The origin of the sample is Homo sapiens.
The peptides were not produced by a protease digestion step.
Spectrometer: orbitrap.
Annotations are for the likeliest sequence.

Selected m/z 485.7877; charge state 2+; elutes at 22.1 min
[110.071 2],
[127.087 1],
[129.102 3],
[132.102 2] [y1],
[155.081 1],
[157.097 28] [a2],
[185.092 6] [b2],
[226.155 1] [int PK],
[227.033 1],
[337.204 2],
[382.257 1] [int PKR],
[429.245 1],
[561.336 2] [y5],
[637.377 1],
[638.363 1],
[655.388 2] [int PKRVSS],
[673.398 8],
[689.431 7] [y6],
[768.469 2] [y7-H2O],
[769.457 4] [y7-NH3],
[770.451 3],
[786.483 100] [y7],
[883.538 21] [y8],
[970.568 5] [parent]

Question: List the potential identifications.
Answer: {"SPPKRVSSL": "firm"}

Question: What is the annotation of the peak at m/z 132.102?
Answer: Peak m/z 132.102 -> y1: the last residue (L), charge 1+.

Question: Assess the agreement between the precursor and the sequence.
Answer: Expected m/z 485.7876; deviation +0.1 ppm.

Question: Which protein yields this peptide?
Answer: Protein FAM53C (FAM53C, Q9NYF3), residues 162 to 170.